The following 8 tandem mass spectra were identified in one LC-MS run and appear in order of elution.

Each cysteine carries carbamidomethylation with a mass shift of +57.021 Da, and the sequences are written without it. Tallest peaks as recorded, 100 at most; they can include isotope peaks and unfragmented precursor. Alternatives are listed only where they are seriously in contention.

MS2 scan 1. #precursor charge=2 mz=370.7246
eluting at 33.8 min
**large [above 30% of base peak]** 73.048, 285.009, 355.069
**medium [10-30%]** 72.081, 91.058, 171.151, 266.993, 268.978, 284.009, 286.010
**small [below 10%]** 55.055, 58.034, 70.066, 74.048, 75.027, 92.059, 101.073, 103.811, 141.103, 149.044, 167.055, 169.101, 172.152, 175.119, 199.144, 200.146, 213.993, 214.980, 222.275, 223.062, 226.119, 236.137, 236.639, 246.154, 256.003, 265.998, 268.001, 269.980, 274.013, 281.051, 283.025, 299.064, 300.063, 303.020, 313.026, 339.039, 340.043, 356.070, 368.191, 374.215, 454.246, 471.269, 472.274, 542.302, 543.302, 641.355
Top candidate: VVAPQAR - fairly confident, 90%
Molecular formula: C32H57N11O9; Matched intensity: 13%; Taxon: Streptococcus pneumoniae
Fragment assignments: imm P = 70.066, imm V = 72.081, a(2) = 171.151, a(2) 13C = 172.152, y(1) = 175.119, b(2) = 199.144, b(2) 13C = 200.146, y(4)(2+) = 236.137, y(4)(2+) 13C = 236.639, y(2) = 246.154, y(3) = 374.215, y(4)-NH3 = 454.246, y(4) = 471.269, y(4) 13C = 472.274, y(5) = 542.302, y(5) 13C = 543.302

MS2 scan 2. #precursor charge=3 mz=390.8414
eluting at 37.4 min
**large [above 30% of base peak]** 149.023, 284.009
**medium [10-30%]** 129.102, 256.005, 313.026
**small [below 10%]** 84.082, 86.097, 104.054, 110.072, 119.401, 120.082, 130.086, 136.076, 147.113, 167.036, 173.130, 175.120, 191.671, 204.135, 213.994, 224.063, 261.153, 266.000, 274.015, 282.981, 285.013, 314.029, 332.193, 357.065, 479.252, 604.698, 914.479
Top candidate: MDSDDKFAGGK - fairly confident, 90%
Molecular formula: C48H75N13O19S; Matched intensity: 19%; Taxon: Streptococcus pneumoniae
Fragment assignments: imm K-NH3 = 84.082, imm M = 104.054, imm F = 120.082, y(1)-H2O = 129.102, y(1)-NH3 = 130.086, y(1) = 147.113, y(2) = 204.135, y(3) = 261.153, y(4) = 332.193, y(5) = 479.252

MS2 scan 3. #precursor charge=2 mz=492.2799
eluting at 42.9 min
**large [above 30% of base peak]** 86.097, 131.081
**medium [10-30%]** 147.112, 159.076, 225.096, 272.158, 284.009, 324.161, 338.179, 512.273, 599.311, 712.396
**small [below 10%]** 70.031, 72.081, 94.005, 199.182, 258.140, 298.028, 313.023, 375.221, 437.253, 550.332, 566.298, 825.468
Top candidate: SAILSHVEK - confident, 99%
Molecular formula: C43H74N12O14; Matched intensity: 77%; Taxon: Streptococcus pneumoniae
Fragment assignments: imm V = 72.081, imm L/I = 86.097, a(2) = 131.081, y(1) = 147.112, b(2) = 159.076, internal-SH = 225.096, y(2)-H2O = 258.140, b(3) = 272.158, internal-LSH = 338.179, y(3) = 375.221, y(4) = 512.273, y(5) = 599.311, y(6) = 712.396, y(7) = 825.468

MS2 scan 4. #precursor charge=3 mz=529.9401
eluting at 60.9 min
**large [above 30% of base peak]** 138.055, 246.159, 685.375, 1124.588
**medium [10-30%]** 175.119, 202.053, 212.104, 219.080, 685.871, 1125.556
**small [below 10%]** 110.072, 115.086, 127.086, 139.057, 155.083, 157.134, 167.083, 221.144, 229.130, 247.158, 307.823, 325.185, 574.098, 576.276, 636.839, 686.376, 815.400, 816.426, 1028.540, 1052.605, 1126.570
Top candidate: AM[+15.9949]PNLNVFRPADAR - fairly confident, 90%
Molecular formula: C68H110N22O20S; Matched intensity: 43%; Taxon: Streptococcus pneumoniae
Fragment assignments: b(2)-CH4SO = 155.083, y(1) = 175.119, internal-PN = 212.104, b(2) = 219.080, y(2)-NH3 = 229.130, y(2) = 246.159, internal-PNL = 325.185, y(11)(2+) = 636.839, y(6) = 685.375, y(6) 13C = 686.376

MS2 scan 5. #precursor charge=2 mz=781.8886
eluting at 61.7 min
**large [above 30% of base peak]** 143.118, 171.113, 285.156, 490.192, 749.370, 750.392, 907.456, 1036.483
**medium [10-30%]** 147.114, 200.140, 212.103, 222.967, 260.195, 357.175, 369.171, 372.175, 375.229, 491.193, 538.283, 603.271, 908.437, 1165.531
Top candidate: GLNLEEGTPNYDIK - confident, 99%
Molecular formula: C68H107N17O25; Matched intensity: 82%; Taxon: Streptococcus pneumoniae
Fragment assignments: a(2) = 143.118, y(1) = 147.114, b(2) = 171.113, internal-PN = 212.103, y(2) = 260.195, b(3) = 285.156, internal-NLE = 357.175, internal-LEE = 372.175, y(3) = 375.229, internal-PNYD = 490.192, internal-PNYD 13C = 491.193, y(4) = 538.283, y(6) = 749.370, y(8) = 907.456, y(9) = 1036.483, y(10) = 1165.531

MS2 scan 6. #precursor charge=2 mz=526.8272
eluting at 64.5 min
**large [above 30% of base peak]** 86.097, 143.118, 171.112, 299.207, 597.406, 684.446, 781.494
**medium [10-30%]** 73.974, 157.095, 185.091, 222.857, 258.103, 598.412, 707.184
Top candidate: GLTPSPLVLR - fairly confident, 90%
Molecular formula: C48H85N13O13; Matched intensity: 86%; Taxon: Streptococcus pneumoniae
Fragment assignments: imm L/I = 86.097, a(2) = 143.118, internal-PS-CO = 157.095, b(2) = 171.112, internal-PS = 185.091, y(5)(2+) = 299.207, y(5) = 597.406, y(5) 13C = 598.412, y(6) = 684.446, y(7) = 781.494

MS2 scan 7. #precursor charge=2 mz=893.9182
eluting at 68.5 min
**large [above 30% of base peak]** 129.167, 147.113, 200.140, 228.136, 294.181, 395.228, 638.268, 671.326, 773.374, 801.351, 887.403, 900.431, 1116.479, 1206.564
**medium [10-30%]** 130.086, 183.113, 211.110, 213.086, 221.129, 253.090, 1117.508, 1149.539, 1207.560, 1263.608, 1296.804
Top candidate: NLTDHGYVTDFETFK - confident, 99%
Molecular formula: C81H115N19O27; Matched intensity: 71%; Taxon: Streptococcus pneumoniae
Fragment assignments: y(1)-NH3 = 130.086, y(1) = 147.113, a(2) = 200.140, b(2)-NH3 = 211.110, b(2) = 228.136, y(2) = 294.181, y(3) = 395.228, y(5) = 671.326, b(7) = 801.351, y(7) = 887.403, b(8) = 900.431, b(10) = 1116.479, y(9) = 1149.539, y(10) = 1206.564, y(10) 13C = 1207.560

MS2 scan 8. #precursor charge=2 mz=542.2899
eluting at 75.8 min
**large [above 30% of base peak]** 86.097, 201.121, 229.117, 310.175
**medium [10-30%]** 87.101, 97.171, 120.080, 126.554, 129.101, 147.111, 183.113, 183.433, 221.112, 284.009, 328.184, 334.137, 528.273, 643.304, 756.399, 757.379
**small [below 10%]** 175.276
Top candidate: LDVLDAFYK - confident, 99%
Molecular formula: C52H78N10O15; Matched intensity: 74%; Taxon: Streptococcus pneumoniae
Fragment assignments: imm L/I = 86.097, imm L/I 13C = 87.101, imm F = 120.080, y(1)-H2O = 129.101, y(1) = 147.111, a(2) = 201.121, b(2) = 229.117, y(2) = 310.175, b(3) = 328.184, internal-DAF = 334.137, y(4) = 528.273, y(5) = 643.304

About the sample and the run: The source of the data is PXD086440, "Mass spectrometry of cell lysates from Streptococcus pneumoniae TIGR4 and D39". The study's record names Streptococcus pneumoniae TIGR4 and Streptococcus pneumoniae D39. Digest: trypsin. These spectra were measured on Q Exactive HF.